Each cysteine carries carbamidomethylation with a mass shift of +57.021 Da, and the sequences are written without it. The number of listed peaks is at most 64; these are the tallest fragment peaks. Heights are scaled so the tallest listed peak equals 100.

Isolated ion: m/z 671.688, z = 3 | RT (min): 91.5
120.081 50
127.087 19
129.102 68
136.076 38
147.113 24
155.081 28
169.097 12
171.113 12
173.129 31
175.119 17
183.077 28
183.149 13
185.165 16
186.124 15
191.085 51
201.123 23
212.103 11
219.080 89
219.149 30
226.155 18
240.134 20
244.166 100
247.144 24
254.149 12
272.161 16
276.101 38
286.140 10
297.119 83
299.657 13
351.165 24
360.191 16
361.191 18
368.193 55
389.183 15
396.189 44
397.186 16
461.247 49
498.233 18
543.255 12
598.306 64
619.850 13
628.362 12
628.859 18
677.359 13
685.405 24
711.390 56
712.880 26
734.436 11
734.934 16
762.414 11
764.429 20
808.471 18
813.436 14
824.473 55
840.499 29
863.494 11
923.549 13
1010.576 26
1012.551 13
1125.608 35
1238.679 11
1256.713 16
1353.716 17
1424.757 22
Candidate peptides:
- M[+15.9949]AGLTVADLDSVILHGGATR: 99%
Mods: oxidation on M1
From protein: Lumenal Hsp70 protein (LHS1, A0ABP0BPX8)
Precursor neutral mass: 2012.042 Da
Residues whose order the peaks leave open: M1-A2, G16-T19
Identified fragments:
- 155.081: b2-CH4SO
- 175.119: y1
- 191.085: a2
- 212.103: b3-CH4SO
- 219.080: b2
- 254.149: GLT-H2O internal
- 272.161: GLT internal
- 276.101: b3
- 286.140: VAD internal
- 299.657: y6^2
- 361.191: a4
- 389.183: b4
- 461.247: y5
- 598.306: y6
- 619.850: y12^2
- 677.359: y13^2
- 711.390: y7
- 712.880: y14^2
- 762.414: y15^2
- 824.473: y8
- 923.549: y9
- 1010.576: y10
- 1125.608: y11
- 1238.679: y12
- 1353.716: y13
- 1424.757: y14

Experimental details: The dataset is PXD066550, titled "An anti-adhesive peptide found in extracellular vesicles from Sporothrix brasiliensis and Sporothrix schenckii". The sample is from Sporothrix sp. The enzyme used for digestion was trypsin. These are HCD spectra acquired on Orbitrap Exploris 480.